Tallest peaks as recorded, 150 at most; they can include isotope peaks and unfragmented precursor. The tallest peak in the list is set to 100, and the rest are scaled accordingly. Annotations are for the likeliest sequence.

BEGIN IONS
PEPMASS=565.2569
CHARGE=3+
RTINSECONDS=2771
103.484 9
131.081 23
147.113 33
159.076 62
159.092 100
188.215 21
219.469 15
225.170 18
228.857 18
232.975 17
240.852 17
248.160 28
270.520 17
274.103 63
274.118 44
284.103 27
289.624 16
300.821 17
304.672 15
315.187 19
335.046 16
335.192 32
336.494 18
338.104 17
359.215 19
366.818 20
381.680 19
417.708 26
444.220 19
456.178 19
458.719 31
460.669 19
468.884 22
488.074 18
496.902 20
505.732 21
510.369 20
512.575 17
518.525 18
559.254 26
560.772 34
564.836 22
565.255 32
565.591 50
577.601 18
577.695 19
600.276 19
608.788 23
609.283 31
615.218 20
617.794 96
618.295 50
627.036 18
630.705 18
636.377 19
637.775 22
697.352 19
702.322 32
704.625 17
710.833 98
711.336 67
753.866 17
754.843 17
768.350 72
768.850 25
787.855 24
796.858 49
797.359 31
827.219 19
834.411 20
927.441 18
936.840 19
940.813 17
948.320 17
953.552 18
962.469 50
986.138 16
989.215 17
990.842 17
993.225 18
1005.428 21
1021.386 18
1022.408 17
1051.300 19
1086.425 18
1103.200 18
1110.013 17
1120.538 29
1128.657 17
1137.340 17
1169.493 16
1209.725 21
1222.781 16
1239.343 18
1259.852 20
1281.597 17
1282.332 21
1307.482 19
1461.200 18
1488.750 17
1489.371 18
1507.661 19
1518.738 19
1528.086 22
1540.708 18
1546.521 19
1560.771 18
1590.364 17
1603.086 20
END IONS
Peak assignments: 147.113 [y1] | 248.160 [y2] | 335.192 [y3] | 697.352 [y6] | 834.411 [y7] | 417.708 [y7^2] | 962.469 [y9] | 1120.538 [y11] | 560.772 [y11^2] | 617.794 [y12^2] | 710.833 [y13^2] | 768.350 [y14^2] | 796.858 [y15^2] | 159.076 [b2] | 274.103 [b3] | 444.220 [y8-H2O^2] | 608.788 [y12-H2O^2] | 609.283 [y12-NH3^2] | 702.322 [y13-NH3^2] | 787.855 [y15-H2O^2] | 131.081 [a2] | 559.254 [parent-H2O^3] | 565.255 [parent^3] | 565.591 [parent^3 M+1] | 618.295 [y12^2 M+1] | 711.336 [y13^2 M+1] | 768.850 [y14^2 M+1] | 797.359 [y15^2 M+1]
Top candidate: TGDWNGTGAHTNFSTK (prob. 99%)
Modified residues: none; Formula: C72H104N22O26; Monoisotopic mass: 1692.7492 Da; Error: -0.2 ppm; Share of listed intensity explained: 42%; Precursor neutral mass: 1692.749 Da; Order not shown by the fragments: G6-T7, G8-A9, T11-F13

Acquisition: The sample under study is from Chlamydomonas reinhardtii. Recorded for this sample: material: soluble secretome of mating gametes; extract: SDS-PAGE gel slice, tryptic digest. Protease: trypsin. The mass spectrometer was Orbitrap Fusion.